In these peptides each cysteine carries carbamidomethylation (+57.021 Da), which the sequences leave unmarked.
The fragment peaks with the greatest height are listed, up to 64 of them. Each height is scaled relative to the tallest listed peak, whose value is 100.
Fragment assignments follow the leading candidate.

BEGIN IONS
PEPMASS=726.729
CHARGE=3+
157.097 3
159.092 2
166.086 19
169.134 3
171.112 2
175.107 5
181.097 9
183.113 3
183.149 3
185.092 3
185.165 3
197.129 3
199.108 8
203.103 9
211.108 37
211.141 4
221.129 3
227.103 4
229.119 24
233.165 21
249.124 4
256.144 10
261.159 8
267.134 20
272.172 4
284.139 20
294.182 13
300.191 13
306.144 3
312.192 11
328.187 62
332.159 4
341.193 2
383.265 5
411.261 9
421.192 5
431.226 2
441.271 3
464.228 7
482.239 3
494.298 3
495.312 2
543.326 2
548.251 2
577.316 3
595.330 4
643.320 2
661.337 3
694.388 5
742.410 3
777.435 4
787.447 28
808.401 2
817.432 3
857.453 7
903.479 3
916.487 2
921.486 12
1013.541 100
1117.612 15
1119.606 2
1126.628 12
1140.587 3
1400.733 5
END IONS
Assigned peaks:
159.09 immonium W
166.09 y1+
233.17 a2+
249.12 y2-H2O+
261.16 b2+
267.13 y2+
421.19 b3+
808.40 b7+
903.48 b8-H2O+
921.49 b8+
1117.61 b10+
1400.73 b12+
Best hit: FICTTGKLPVPWPTLVTTF
Match probability: 0.90
Chemical formula: C105H160N22O26S
Theoretical neutral mass: 2177.1595 Da
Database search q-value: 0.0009
From protein: Green fluorescent protein (GFP, P42212)
Location: 46-64
Organism: Aequorea victoria
Observed mass: 2177.165 Da
Cleavage: one end was not made by the enzyme

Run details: Sample species: Verticillium dahliae JR2. Conditions of this sample: strain: JR2; material: mycelium; medium: potato dextrose medium; time: 5 days growth; extract: GFP-Trap pull-down eluate. Enzyme: trypsin. The spectra were recorded on Q Exactive HF. Note that fragments of known charge are reported as if singly charged.